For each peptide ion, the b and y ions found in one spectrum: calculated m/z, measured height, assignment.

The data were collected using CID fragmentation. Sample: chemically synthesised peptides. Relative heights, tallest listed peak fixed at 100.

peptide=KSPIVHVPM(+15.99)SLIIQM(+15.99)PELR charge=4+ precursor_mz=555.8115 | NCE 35
157.10 1 [b3++]
175.12 2 [y1+]
209.13 1 [y3++]
216.13 1 [b2+]
221.47 1 [b6+++]
254.49 1 [b7+++]
257.65 9 [y4++]
263.17 1 [b5++]
288.20 4 [y2+]
313.19 1 [b3+]
331.17 7 [y5++]
331.70 7 [b6++]
364.87 1 [b10+++]
381.24 2 [b7++]
395.20 16 [y6++]
402.56 3 [b11+++]
417.25 3 [y3+]
426.27 3 [b4+]
440.26 6 [b12+++]
451.74 11 [y7++]
477.95 24 [b13+++]
503.28 4 [b9++]
508.28 4 [y8++]
514.30 57 [y4+]
520.64 16 [b14+++]
525.34 4 [b5+]
546.80 47 [b10++]
564.83 1 [y9++]
565.97 2 [y14+++]
569.65 76 [b15+++]
603.34 18 [b11++]
608.34 2 [y10++]
636.69 4 [y16+++]
659.88 100 [b12++]
661.33 39 [y5+]
662.40 19 [b6+]
669.04 4 [y17+++]
681.86 3 [y11++]
682.71 4 [b18+++]
698.05 4 [y18+++]
716.42 39 [b13++]
730.39 3 [y12++]
761.47 3 [b7+]
779.92 1 [y13++]
780.45 21 [b14++]
789.39 18 [y6+]
848.45 1 [y14++]
853.97 15 [b15++]
858.52 1 [b8+]
897.98 1 [y15++]
902.48 3 [y7+]
902.50 3 [b16++]
954.53 1 [y16++]
1005.55 1 [b9+]
1015.56 1 [y8+]
1023.56 1 [b18++]
1046.57 1 [y18++]
1092.59 1 [b10+]
1205.67 1 [b11+]

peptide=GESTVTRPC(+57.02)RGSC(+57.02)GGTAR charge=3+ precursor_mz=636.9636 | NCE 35
187.07 2 [b2+]
246.16 1 [y2+]
274.10 1 [b3+]
311.14 1 [y6++]
347.20 1 [y3+]
366.19 1 [b7++]
375.15 1 [b4+]
404.23 1 [y4+]
461.22 6 [y9++]
461.25 6 [y5+]
474.22 1 [b5+]
494.73 1 [b9++]
541.23 3 [y10++]
572.78 7 [b10++]
575.27 100 [b6+]
589.76 28 [y11++]
601.29 22 [b11++]
621.28 6 [y6+]
667.81 2 [y12++]
708.31 2 [y7+]
718.34 3 [y13++]
731.37 6 [b7+]
753.33 1 [b14++]
765.33 10 [y8+]
818.39 4 [y15++]
828.42 1 [b8+]
832.37 14 [b16++]
867.89 16 [b17++]
921.43 1 [y9+]
926.43 1 [y17++]
988.45 1 [b9+]
1144.55 1 [b10+]

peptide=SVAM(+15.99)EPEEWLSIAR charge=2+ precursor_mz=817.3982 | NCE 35
246.16 3 [y2+]
258.14 1 [b3+]
359.24 3 [y3+]
405.18 5 [b4+]
446.27 19 [y4+]
502.26 1 [y8++]
534.22 14 [b5+]
550.79 3 [y9++]
559.36 10 [y5+]
615.31 2 [y10++]
631.28 2 [b6+]
688.83 15 [y11++]
724.35 58 [y12++]
745.44 14 [y6+]
760.32 3 [b7+]
773.88 1 [y13++]
874.48 5 [y7+]
889.36 7 [b8+]
1003.52 3 [y8+]
1075.44 6 [b9+]
1100.57 100 [y9+]
1188.52 12 [b10+]
1229.62 28 [y10+]
1275.56 3 [b11+]
1376.65 3 [y11+]
1388.64 6 [b12+]
1447.69 2 [y12+]
1459.68 4 [b13+]

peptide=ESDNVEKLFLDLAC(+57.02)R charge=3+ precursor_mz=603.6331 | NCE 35
175.12 2 [y1+]
217.08 1 [b2+]
260.14 2 [y4++]
317.65 2 [y5++]
332.11 1 [b3+]
335.15 25 [y2+]
374.19 20 [y6++]
401.68 1 [b7++]
406.19 90 [y3+]
446.15 1 [b4+]
447.73 11 [y7++]
458.22 3 [b8++]
504.27 2 [y8++]
519.27 35 [y4+]
531.76 17 [b9++]
545.22 5 [b5+]
568.32 5 [y9++]
588.30 13 [b10++]
632.84 41 [y10++]
634.30 100 [y5+]
645.81 30 [b11++]
674.26 5 [b6+]
682.37 9 [y11++]
702.36 40 [b12++]
737.87 18 [b13++]
739.40 4 [y12++]
747.38 54 [y6+]
796.91 12 [y13++]
802.36 3 [b7+]
840.42 1 [y14++]
894.45 7 [y7+]
915.44 8 [b8+]
1007.53 1 [y8+]
1062.51 9 [b9+]
1175.59 1 [b10+]
1290.62 1 [b11+]
1403.71 1 [b12+]

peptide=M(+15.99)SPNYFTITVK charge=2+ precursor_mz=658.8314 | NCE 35
235.07 17 [b2+]
246.18 3 [y2+]
281.18 1 [y5++]
332.13 1 [b3+]
347.23 14 [y3+]
436.25 1 [y7++]
446.17 2 [b4+]
460.31 5 [y4+]
493.27 3 [y8++]
541.80 85 [y9++]
561.36 12 [y5+]
585.31 5 [y10++]
609.23 13 [b5+]
708.43 27 [y6+]
756.30 4 [b6+]
857.35 2 [b7+]
871.49 11 [y7+]
970.43 5 [b8+]
985.54 5 [y8+]
1071.48 2 [b9+]
1082.59 100 [y9+]
1169.62 4 [y10+]
1170.55 8 [b10+]

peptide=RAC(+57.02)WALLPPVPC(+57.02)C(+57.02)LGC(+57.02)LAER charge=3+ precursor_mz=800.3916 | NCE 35
228.15 1 [b2+]
304.16 2 [y2+]
323.15 1 [b5++]
353.17 1 [y6++]
375.20 1 [y3+]
379.69 2 [b6++]
388.18 1 [b3+]
409.71 1 [y7++]
436.23 5 [b7++]
484.76 1 [b8++]
488.28 2 [y4+]
489.73 2 [y8++]
533.29 4 [b9++]
574.26 1 [b4+]
582.82 7 [b10++]
618.27 85 [y10++]
631.35 3 [b11++]
645.29 3 [b5+]
648.31 2 [y5+]
705.33 6 [y6+]
711.36 2 [b12++]
716.33 2 [y12++]
758.38 14 [b6+]
764.86 100 [y13++]
791.38 10 [b13++]
818.42 2 [y7+]
821.40 6 [y14++]
847.92 6 [b14++]
871.46 67 [b7+]
876.43 3 [b15++]
913.46 1 [y16++]
956.45 1 [b16++]
968.51 1 [b8+]
978.45 3 [y8+]
1006.50 2 [y17++]
1012.99 1 [b17++]
1048.51 5 [b18++]
1065.57 1 [b9+]
1086.51 2 [y18++]
1113.03 4 [b19++]
1138.48 1 [y9+]
1164.63 28 [b10+]
1235.53 24 [y10+]
1261.69 1 [b11+]
1334.60 1 [y11+]
1421.72 1 [b12+]
1431.65 2 [y12+]
1528.71 6 [y13+]
1581.75 1 [b13+]